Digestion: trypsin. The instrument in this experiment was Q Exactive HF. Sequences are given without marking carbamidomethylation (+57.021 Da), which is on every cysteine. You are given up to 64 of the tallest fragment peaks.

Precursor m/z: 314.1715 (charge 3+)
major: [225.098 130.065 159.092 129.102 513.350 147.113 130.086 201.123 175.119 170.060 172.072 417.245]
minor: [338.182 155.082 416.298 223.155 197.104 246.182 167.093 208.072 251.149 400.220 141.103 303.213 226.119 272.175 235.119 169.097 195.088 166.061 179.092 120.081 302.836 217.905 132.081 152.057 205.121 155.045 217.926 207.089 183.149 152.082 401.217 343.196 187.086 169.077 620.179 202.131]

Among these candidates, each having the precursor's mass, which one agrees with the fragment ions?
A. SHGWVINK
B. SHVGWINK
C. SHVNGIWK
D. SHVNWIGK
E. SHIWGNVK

E - SHIWGNVK.

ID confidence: 99%
Peak labels: {"y1-H2O": 129.102, "y1-NH3": 130.086, "y1": 147.113, "immonium W": 159.092, "a2": 197.104, "b2-H2O": 207.089, "b2": 225.098, "y2": 246.182, "b3": 338.182, "y3-NH3": 343.196, "y4-NH3": 400.220, "y4": 417.245}